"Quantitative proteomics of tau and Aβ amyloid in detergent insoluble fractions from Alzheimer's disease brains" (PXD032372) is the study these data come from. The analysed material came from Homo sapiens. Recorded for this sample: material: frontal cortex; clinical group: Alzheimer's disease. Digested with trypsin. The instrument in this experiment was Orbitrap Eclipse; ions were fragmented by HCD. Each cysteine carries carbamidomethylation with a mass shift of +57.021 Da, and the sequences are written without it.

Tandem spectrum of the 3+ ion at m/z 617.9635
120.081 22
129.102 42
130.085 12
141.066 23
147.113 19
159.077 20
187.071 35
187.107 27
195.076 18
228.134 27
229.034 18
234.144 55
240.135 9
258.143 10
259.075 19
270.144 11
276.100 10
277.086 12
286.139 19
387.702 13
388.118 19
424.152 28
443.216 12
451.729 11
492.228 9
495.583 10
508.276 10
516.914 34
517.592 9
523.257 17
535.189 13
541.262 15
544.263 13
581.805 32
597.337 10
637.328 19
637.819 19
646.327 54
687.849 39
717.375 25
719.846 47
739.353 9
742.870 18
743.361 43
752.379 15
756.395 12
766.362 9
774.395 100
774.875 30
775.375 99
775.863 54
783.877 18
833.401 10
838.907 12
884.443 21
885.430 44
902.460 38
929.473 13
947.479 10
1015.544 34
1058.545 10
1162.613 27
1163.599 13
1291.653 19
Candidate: ADVQM[Oxidation]EFIQGPKEESK (99%)
PTMs: oxidation on M5 | Theoretical neutral mass: 1850.8720 Da | Precursor mass error: -1.8 ppm | Cleavages seen: 12 of 15 | From protein: Microtubule-associated protein 2 (MAP2, P11137) | Protein positions: 1190-1205 | Species: Homo sapiens | Observed mass: 1850.869 Da | Residues whose order the peaks leave open: A1-D2, P11-K12
Fragment annotation: imm(F) (120.081), y1-H2O (129.102), y1-NH3 (130.085), y1 (147.113), a2 (159.077), b2 (187.071), int. VQ (228.134), y2 (234.144), a3 (258.143), int. M[Oxidation]E-H2O (259.075), int. QM[Oxidation] (276.100), int. M[Oxidation]E (277.086), b3 (286.139), y7 2+ (387.702), int. M[Oxidation]EF (424.152), y8-NH3 2+ (443.216), y8 2+ (451.729), y4 (492.228), y9 2+ (508.276), y10 2+ (581.805), y11-H2O 2+ (637.328), y11-NH3 2+ (637.819), y11 2+ (646.327), y12-CH4SO 2+ (687.849), y6 (717.375), y12 2+ (719.846), y7-H2O (756.395), y7 (774.395), y13-H2O 2+ (774.875), y13 2+ (783.877), y14 2+ (833.401), y8-H2O (884.443), y8-NH3 (885.430), y8 (902.460), y9 (1015.544), y10 (1162.613), y11 (1291.653)